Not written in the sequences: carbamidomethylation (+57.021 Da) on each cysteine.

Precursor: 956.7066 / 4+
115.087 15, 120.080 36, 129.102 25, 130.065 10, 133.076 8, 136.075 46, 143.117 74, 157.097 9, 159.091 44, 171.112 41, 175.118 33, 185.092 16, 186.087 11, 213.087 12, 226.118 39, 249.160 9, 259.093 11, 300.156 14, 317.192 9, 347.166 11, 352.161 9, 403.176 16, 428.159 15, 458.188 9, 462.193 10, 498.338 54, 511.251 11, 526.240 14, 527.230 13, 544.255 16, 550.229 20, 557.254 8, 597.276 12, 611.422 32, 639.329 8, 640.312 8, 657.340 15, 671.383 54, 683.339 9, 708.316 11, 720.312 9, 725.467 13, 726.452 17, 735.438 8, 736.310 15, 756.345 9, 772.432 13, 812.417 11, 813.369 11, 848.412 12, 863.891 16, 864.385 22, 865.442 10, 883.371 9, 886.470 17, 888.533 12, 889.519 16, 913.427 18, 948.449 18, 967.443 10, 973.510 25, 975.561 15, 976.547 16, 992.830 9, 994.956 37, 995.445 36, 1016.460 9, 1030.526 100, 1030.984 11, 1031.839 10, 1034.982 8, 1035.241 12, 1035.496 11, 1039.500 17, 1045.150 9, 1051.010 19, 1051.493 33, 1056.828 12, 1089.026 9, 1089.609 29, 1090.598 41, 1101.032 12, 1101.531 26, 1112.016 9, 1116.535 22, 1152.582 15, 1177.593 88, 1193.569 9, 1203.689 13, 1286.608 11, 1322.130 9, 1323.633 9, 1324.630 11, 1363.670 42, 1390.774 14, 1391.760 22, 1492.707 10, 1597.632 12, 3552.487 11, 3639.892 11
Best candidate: QNAMVLPQWNANANAVLYVTDGEAHVQVVNDN[Deamidated]GDR, 90%
Mods: deamidation on N32
Chemical formula: C163H251N49O56S
Precursor mass error: -1.2 ppm
Observed mass: 3822.797 Da
Fragment matches: y_1 +R at 175.118; y_3 +GD at 347.166; y_4 +N[Deamidated] at 462.193; y_10 at 1116.535; y_12 +AH at 1324.630; y_15++ +DGE at 813.369; y_16++ +T at 863.891; y_17++ +V at 913.427; y_18++ +Y at 994.956; y_19++ +L at 1051.493; y_20++ +V at 1101.032; y_22++ +NA at 1193.569; b_5 at 544.255; b_6 +L at 657.340; y_14-H2O at 1492.707; b_4-NH3 at 428.159; b_5-H2O at 526.240; b_5-NH3 at 527.230; b_6-H2O at 639.329; b_6-NH3 at 640.312; int. PQWNA at 597.276; imm Y at 136.075; imm W at 159.091; y_16++ isotope at 864.385; y_20++ isotope at 1101.531

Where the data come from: Peptides were produced with trypsin as the protease. Acquisition details: instrument Orbitrap Exploris 480, fragmentation HCD.